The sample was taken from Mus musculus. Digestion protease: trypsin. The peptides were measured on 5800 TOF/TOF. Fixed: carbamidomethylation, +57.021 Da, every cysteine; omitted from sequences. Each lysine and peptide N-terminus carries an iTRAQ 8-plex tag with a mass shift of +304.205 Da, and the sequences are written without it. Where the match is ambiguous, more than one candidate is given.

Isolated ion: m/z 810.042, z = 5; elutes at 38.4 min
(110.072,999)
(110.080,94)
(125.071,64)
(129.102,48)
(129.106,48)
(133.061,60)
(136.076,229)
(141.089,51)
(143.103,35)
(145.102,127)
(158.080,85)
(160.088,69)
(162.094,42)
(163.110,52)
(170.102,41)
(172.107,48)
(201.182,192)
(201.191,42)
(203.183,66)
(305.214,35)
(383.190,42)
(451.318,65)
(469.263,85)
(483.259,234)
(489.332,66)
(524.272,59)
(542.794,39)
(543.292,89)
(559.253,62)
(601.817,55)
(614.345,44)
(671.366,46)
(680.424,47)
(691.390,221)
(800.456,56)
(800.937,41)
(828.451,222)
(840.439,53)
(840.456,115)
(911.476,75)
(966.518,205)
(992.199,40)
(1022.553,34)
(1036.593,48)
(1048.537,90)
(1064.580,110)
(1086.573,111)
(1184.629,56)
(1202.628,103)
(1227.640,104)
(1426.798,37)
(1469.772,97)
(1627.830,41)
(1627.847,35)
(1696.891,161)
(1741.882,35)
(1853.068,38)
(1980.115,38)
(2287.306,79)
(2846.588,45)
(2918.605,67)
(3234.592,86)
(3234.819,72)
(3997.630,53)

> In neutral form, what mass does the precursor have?
Subtract 1.00728 from the m/z and multiply the result by 5: 4045.174 Da.

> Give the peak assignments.
451.32 y1, 680.42 y3, 840.46 y4, 1048.54 y6, 1202.63 y8, 601.82 y8++, 489.33 b2, 691.39 b4, 828.45 b5, 483.26 b6++, 1064.58 b7, 1227.64 b8, 1469.77 b10, 1627.83 b12, 543.29 b12+++, 1184.63 y8-H2O, 2918.61 y21-CH4SO, 800.46 a5, 559.25 internal PNM[Oxidation]VT, 110.07 immonium H, 136.08 immonium Y, 305.21 intact tag

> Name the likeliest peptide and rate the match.
ALSDHHVYLEGTLLKPNM[Oxidation]VTPGHACTQK
Match confidence: 0.98